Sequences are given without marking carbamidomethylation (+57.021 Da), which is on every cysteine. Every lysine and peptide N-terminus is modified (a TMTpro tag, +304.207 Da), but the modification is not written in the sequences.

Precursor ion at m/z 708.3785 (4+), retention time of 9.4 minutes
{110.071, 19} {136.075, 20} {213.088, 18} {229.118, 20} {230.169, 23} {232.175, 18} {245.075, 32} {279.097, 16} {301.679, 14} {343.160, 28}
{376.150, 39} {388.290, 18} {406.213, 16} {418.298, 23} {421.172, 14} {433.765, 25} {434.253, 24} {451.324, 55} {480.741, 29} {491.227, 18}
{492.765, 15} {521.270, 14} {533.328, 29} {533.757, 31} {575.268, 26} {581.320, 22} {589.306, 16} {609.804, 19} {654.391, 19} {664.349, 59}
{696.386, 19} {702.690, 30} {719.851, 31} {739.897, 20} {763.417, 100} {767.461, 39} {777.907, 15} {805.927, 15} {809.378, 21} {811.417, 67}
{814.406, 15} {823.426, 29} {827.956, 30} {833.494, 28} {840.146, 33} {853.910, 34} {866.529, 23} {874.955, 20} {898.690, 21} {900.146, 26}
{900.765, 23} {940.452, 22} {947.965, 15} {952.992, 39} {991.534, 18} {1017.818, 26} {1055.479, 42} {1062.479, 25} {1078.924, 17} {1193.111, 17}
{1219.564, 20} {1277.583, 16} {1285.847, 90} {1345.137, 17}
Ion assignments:
- 136.075: immonium Y
- 343.160: VEN internal
- 376.150: PDY internal
- 421.172: DYAA internal
- 433.765: y(5) 2+
- 434.253: b(1)
- 451.324: y(1)
- 664.349: b(3)
- 763.417: b(4)
- 767.461: y(4)
- 827.956: y(13) 2+
- 866.529: y(5)
- 991.534: b(6)
Best hit: EETVVENATPDYAAGLVSTQK 90%
Mods: only the fixed ones; Elemental formula: C111[13C]14H202N26[15N]4O43; Error: -1.6 ppm; Intensity explained: 27%; Backbone bonds with an ion: 8 of 20; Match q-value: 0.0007; Protein match: Negative elongation factor A (NELFA, Q9H3P2); Residues: 289-309; Taxon: Homo sapiens; Stretches of unproven order: E2-T3, V5-E6, N7-A8, T9-L16, S18-Q20

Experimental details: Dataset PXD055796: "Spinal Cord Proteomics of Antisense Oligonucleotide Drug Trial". organism=Homo sapiens. Sample conditions: run type: fraction series; material: spinal cord tissue; extract: high-pH reversed-phase peptide fraction; fraction: 60. Protease: trypsin. For these measurements the instrument was Orbitrap Astral and fragmentation was done by HCD.